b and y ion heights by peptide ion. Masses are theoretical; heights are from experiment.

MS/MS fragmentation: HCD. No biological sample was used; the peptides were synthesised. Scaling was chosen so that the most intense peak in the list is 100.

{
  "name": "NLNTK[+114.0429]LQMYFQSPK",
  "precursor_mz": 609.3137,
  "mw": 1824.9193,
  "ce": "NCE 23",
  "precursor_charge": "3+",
  "mz": [147.11,228.13,244.17,303.67,331.20,342.18,343.19,385.20,399.73,443.22,450.72,459.26,463.76,514.75,529.28,606.32,610.81,685.36,692.36,742.88,748.37,769.39,791.89,798.45,799.90,856.45,900.43,926.51,1028.49,1057.55,1141.57],
  "abundance": [2.0,38.0,8.0,1.0,12.0,5.0,3.0,9.0,5.0,6.0,9.0,12.0,17.0,7.0,8.0,41.0,3.0,6.0,11.0,23.0,2.0,60.0,17.0,9.0,100.0,7.0,56.0,11.0,17.0,4.0,7.0],
  "ann": ["y1+","b2+","y2+","y5++","y3+","b3+","b5++","y6++","b6++","b4+","y7++","y4+","b7++","y8++","b8++","y5+","b9++","b5+","y10++","y11++","b11++","y6+","b12++","b6+","y12++","y13++","y7+","b7+","y8+","b8+","y9+"]
}

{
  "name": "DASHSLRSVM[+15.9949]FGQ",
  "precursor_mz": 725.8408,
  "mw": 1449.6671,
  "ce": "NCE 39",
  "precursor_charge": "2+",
  "mz": [147.08,187.07,204.10,274.10,306.14,351.17,384.19,411.16,427.71,477.25,498.19,550.76,589.29,611.28,652.81,767.38,840.40,854.41,953.48,1040.52,1100.52,1177.58],
  "abundance": [100.0,92.0,70.0,8.0,2.0,15.0,20.0,25.0,33.0,35.0,23.0,33.0,3.0,6.0,2.0,17.0,5.0,16.0,23.0,18.0,7.0,3.0],
  "ann": ["y1+","b2+","y2+","b3+","b6++","y3+","b7++","b4+","b8++","y8++","b5+","b10++","y10++","b6+","b12++","b7+","y7+","b8+","b9+","y9+","b10+","y10+"]
}

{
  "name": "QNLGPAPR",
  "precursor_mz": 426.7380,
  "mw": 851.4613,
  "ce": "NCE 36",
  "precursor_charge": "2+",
  "mz": [175.12,220.63,243.11,249.15,272.17,343.21,356.19,440.26,497.28,610.37,724.41],
  "abundance": [13.0,14.0,13.0,1.0,31.0,14.0,2.0,78.0,100.0,39.0,11.0],
  "ann": ["y1+","y4++","b2+","y5++","y2+","y3+","b3+","y4+","y5+","y6+","y7+"]
}

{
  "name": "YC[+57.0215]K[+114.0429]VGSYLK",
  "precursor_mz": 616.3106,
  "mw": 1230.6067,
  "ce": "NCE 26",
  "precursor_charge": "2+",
  "mz": [147.11,260.20,324.10,423.26,454.76,510.29,534.78,543.26,566.24,567.31,665.31,666.38,722.33,809.36,908.52,972.42,1068.55,1085.51],
  "abundance": [20.0,13.0,37.0,8.0,6.0,9.0,62.0,1.0,31.0,61.0,20.0,62.0,4.0,5.0,100.0,9.0,19.0,16.0],
  "ann": ["y1+","y2+","b2+","y3+","y7++","y4+","y8++","b8++","b3+","y5+","b4+","y6+","b5+","b6+","y7+","b7+","y8+","b8+"]
}

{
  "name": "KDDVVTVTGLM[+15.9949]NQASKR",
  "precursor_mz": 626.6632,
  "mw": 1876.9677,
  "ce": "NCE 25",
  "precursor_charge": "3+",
  "mz": [244.13,359.16,425.71,458.22,461.28,510.77,557.29,561.29,610.82,661.35,703.38,710.88,757.41,760.42,817.93,850.42,875.44],
  "abundance": [12.5,12.5,12.5,12.5,12.5,12.5,25.0,25.0,12.5,50.0,25.0,50.0,12.5,25.0,37.5,12.5,100.0],
  "ann": ["b2+","b3+","y7++","b4+","y4+","y9++","b5+","y10++","y11++","y12++","y6+","y13++","b7+","y14++","y15++","y7+","y16++"]
}

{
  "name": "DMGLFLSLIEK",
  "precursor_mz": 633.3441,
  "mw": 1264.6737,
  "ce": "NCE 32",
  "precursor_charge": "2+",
  "mz": [147.11,247.07,276.16,304.10,389.24,417.18,502.32,564.25,589.36,702.44,849.51,962.59,1019.61],
  "abundance": [12.0,51.0,14.0,97.0,24.0,11.0,20.0,4.0,45.0,43.0,100.0,15.0,83.0],
  "ann": ["y1+","b2+","y2+","b3+","y3+","b4+","y4+","b5+","y5+","y6+","y7+","y8+","y9+"]
}